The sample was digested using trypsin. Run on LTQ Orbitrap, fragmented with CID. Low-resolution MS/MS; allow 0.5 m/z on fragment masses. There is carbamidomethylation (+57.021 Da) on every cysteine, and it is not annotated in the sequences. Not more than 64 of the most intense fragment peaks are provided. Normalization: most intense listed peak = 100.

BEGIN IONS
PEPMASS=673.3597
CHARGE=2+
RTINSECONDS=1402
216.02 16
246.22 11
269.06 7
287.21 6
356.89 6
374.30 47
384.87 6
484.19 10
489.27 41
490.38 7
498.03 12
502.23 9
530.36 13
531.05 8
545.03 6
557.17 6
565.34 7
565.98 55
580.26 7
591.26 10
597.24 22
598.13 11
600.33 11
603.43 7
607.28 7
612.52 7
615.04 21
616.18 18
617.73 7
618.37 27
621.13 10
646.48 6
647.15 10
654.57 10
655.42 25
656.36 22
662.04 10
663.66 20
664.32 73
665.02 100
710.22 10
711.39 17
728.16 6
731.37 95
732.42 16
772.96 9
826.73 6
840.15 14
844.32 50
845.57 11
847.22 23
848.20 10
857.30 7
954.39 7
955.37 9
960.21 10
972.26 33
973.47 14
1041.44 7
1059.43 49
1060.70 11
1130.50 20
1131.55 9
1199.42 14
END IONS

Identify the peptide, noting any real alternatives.
NTASQILEDARK
Match probability: 99%

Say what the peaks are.
- y4, 489.27
- y5, 618.37
- y6, 731.37
- y7, 844.32
- y9, 1059.43
- y9^2, 530.36
- y10, 1130.50
- y10^2, 565.98
- b2, 216.02
- b3, 287.21
- b5, 502.23
- b6, 615.04
- b7, 728.16
- b8, 857.30
- b11, 1199.42
- y9-18, 1041.44
- y11-18^2, 607.28
- b3-18, 269.06
- b5-18, 484.19
- b6-18, 597.24
- b7-18, 710.22
- b7-17, 711.39
- b8-17, 840.15
- y3 or b4, 374.30
- b11^2 or y5-18, 600.33
- b9-17 or y8-17, 955.37
- y8 or b9, 972.26
- prec-18^2, 664.32
- y4 13C, 490.38
- y6 13C, 732.42
- y10 13C, 1131.55